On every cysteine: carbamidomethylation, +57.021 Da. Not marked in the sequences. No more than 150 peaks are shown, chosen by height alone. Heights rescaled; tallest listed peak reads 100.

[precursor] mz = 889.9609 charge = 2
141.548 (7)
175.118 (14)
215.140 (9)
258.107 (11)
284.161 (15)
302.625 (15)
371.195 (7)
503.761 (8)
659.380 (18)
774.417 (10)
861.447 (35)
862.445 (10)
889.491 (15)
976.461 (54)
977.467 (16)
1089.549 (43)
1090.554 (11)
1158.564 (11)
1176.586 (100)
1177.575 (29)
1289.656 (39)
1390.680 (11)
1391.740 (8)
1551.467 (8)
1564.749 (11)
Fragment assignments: 175.12 [y1 +R], 659.38 [y6], 774.42 [y7 +D], 861.45 [y8 +S], 976.46 [y9 +D], 1089.55 [y10 +L], 1176.59 [y11 +S], 1289.66 [y12 +L], 1564.75 [y15 +SST], 215.14 [b2 +LT], 1158.56 [y11-H2O], 284.16 [b3-H2O], 371.20 [b4-H2O], 862.45 [y8 isotope], 977.47 [y9 isotope], 1090.55 [y10 isotope]
Best hit: LTSSTLSLDSDVQSAVR (0.99)
Precursor error: +0.8 ppm
Explained intensity: 78%
Protein: Steroid 5-alpha reductase C-terminal domain-containing protein (ASPBRDRAFT_198449, A0A1L9UAY7)
Residues: 173-189
Taxon: Aspergillus brasiliensis
Order taken from the database: L1-T2, S3-T5, V12-V16

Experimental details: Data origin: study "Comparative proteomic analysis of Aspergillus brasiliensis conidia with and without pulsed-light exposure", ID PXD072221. Source organism: Aspergillus brasiliensis CBS 101740. Proteins briefly migrated in SDS-PAGE, excised as a single band, cysteines alkylated, trypsin digested; label-free LC-MS/MS on a Q Exactive HF. Sample conditions: strain: CBS 101740; material: conidia; treatment: pulsed light; dose: 1.24 J/cm2. The enzyme used for digestion was trypsin. MS used: Q Exactive HF.